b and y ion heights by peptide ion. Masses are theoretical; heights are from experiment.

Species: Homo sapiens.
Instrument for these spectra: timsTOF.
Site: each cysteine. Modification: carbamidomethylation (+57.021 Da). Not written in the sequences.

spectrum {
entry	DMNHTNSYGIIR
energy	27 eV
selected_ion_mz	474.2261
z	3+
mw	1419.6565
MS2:
458.3085   1.00 [y4]
800.2992   0.31 [b7]
621.3719   0.30 [y5]
653.3221   0.27 [y11^2+]
401.2871   0.25 [y3]
599.2242   0.24 [b5]
498.1765   0.23 [b4]
288.2030   0.22 [y2]
923.4945   0.22 [y8]
587.8018   0.19 [y10^2+]
530.7803   0.18 [y9^2+]
822.4468   0.15 [y7]
1020.3840   0.13 [b9]
713.2672   0.12 [b6]
708.4039   0.05 [y6]
}

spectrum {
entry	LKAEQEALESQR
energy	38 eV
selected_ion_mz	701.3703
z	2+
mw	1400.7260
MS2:
960.4745   1.00 [y8]
883.4883   0.53 [b8]
1160.5542   0.48 [y10]
699.3672   0.46 [b6]
1089.5171   0.43 [y9]
832.4159   0.21 [y7]
632.3362   0.18 [y5]
}

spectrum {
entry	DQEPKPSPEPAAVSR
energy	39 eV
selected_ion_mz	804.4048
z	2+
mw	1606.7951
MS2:
373.1354   1.00 [b3]
600.3464   1.00 [y6]
244.0928   0.80 [b2]
1010.5266   0.64 [y10]
598.2831   0.60 [b5]
729.3890   0.56 [y7]
913.4738   0.49 [y9]
826.4418   0.36 [y8]
1008.4633   0.33 [b9]
1235.6743   0.23 [y12]
695.3359   0.17 [b6]
}

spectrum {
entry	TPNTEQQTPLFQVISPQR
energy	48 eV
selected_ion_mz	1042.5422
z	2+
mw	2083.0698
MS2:
600.3464   1.00 [y5]
400.2303   0.85 [y3]
487.2623   0.74 [y4]
414.1983   0.70 [b4]
1257.6110   0.67 [b11]
543.2409   0.54 [b5]
900.4058   0.50 [b8]
699.4148   0.46 [y6]
974.5418   0.44 [y8]
799.3581   0.43 [b7]
1413.7849   0.42 [y12]
671.2995   0.35 [b6]
1184.6786   0.33 [y10]
997.4585   0.26 [b9]
1110.5426   0.17 [b10]
827.4734   0.14 [y7]
}

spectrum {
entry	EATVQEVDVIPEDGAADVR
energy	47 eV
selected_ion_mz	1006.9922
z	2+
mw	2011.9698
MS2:
703.3369   1.00 [y7]
1042.5164   0.79 [y10]
274.1874   0.65 [y2]
872.3996   0.59 [b8]
1141.5848   0.56 [y11]
529.2617   0.54 [b5]
1355.6802   0.41 [y13]
588.3100   0.37 [y6]
757.3727   0.36 [b7]
1084.5521   0.32 [b10]
658.3043   0.29 [b6]
1256.6117   0.29 [y12]
971.4680   0.28 [b9]
929.4323   0.26 [y9]
}